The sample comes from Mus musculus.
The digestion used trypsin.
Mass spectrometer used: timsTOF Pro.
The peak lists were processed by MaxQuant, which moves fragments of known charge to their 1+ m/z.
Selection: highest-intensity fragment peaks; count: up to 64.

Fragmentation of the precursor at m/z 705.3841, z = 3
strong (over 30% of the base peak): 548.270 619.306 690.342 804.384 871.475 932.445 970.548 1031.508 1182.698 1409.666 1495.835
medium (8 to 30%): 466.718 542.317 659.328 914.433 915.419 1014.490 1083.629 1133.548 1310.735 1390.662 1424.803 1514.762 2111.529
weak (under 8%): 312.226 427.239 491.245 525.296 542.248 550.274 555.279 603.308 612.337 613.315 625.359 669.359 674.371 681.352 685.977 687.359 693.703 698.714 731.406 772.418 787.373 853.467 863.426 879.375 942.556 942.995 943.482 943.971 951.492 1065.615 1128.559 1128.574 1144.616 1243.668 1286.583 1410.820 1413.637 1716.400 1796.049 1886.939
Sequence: VLVEDTK(hib)VLVQNAAGSQEK (prob. 0.85)
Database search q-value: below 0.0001
Taxon: Mus musculus
Stretches of unproven order: V1-L2, E4-K7, S16-K19
Explained peaks:
491.25: y4
548.27: y5
619.31: y6
690.34: y7
804.38: y8
932.45: y9
466.72: y9^2
1031.51: y10
1243.67: y12
951.49: y17^2
312.23: b3
871.48: b7
970.55: b8
1083.63: b9
542.32: b9^2
1182.70: b10
1310.74: b11
1424.80: b12
1495.84: b13
914.43: y9-H2O
915.42: y9-NH3
1014.49: y10-NH3
943.00: y17-NH3^2
853.47: b7-H2O
427.24: b7-H2O^2
1065.62: b9-H2O
942.56: a8